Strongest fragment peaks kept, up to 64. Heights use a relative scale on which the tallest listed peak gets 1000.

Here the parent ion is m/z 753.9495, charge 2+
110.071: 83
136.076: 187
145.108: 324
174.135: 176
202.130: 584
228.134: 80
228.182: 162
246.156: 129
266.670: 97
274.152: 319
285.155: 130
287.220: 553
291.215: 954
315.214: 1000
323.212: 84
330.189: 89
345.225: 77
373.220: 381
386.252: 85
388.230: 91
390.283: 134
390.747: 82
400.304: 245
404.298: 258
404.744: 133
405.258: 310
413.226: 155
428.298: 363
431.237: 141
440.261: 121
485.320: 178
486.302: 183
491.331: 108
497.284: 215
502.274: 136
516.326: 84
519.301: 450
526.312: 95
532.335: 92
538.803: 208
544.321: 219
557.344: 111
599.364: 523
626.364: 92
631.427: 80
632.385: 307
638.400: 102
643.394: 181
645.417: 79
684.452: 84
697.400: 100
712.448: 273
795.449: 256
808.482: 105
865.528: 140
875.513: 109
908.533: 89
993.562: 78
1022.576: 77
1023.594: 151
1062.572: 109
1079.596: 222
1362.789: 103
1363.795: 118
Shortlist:
#1 (itraq4)-GLIGNLYLNNK(itraq4) | near certain, 99%
Intensity explained: 60%; Backbone bonds with an ion: 10 of 10; From protein: Beta-galactosidase-1-like protein 2 (Glb1l2, Q3UPY5); Species: Mus musculus; Residues the ladder does not order: none
Marked peaks: [(291.22, "y1"), (405.26, "y2"), (519.30, "y3"), (632.39, "y4"), (795.45, "y5"), (908.53, "y6"), (1022.58, "y7"), (1079.60, "y8"), (202.13, "b1"), (315.21, "b2"), (428.30, "b3"), (485.32, "b4"), (599.36, "b5"), (712.45, "b6"), (875.51, "b7"), (388.23, "y2-NH3"), (502.27, "y3-NH3"), (1062.57, "y8-NH3"), (174.14, "a1"), (287.22, "a2"), (400.30, "a3"), (684.45, "a6"), (228.13, "internal-NL"), (285.16, "internal-IGN"), (136.08, "Y immonium"), (145.11, "whole tag")]

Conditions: The sample analysed here came from Mus musculus. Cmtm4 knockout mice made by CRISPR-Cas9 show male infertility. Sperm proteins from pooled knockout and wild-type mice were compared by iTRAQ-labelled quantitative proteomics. Conditions of this sample: material: sperm; itraq mix: Cmtm4 knockout and wild type. Cleavage enzyme: trypsin. The instrument was Q Exactive.